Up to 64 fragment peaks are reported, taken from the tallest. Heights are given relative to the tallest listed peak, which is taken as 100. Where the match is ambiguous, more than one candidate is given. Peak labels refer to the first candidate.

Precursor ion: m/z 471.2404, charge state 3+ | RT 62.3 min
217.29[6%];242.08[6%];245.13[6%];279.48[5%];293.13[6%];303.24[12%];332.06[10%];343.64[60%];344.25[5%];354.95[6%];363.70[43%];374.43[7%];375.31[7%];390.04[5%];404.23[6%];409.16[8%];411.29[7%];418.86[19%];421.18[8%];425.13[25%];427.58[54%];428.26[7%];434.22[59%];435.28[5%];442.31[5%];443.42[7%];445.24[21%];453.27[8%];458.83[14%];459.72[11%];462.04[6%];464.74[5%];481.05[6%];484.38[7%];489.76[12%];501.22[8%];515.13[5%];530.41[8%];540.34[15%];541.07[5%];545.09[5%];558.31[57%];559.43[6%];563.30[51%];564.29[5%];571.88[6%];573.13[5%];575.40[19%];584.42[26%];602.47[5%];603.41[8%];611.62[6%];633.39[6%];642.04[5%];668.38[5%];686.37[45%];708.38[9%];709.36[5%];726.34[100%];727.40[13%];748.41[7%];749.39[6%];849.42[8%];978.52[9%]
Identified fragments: 303.24: y2, 434.22: y3, 563.30: y4, 726.34: y5, 363.70: y5++, 427.58: y6++, 484.38: y7++, 584.42: y9++, 245.13: b2, 332.06: b3, 445.24: b4, 558.31: b5, 686.37: b6, 343.64: b6++, 849.42: b7, 425.13: b7++, 978.52: b8, 489.76: b8++, 418.86: y6-H2O++, 575.40: y9-H2O++, 540.34: b5-H2O, 668.38: b6-H2O, 435.28: y3 isotope, 559.43: b5 isotope, 564.29: y4 isotope, 727.40: y5 isotope
Interpretation: LMSLIQYEMQR, probability 0.99
Mods: none | Calculated mass: 1410.6999 Da | Precursor mass error: -0.4 ppm | Bonds covered: 8 of 10 | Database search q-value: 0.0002

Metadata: In terms of species, the sample is from Clostridioides difficile 630. Sample conditions: strain: 630Δerm; material: cells; extract: cytosolic protein fraction; medium: brain heart infusion (BHI) complex medium; time: late exponential phase; internal standard: 15N-labelled cells grown on 15N-CDCM. The proteins were cleaved with trypsin. Instrument used: LTQ Orbitrap Velos. Fragmentation used: CID. Fragment m/z values are accurate only to about 0.5.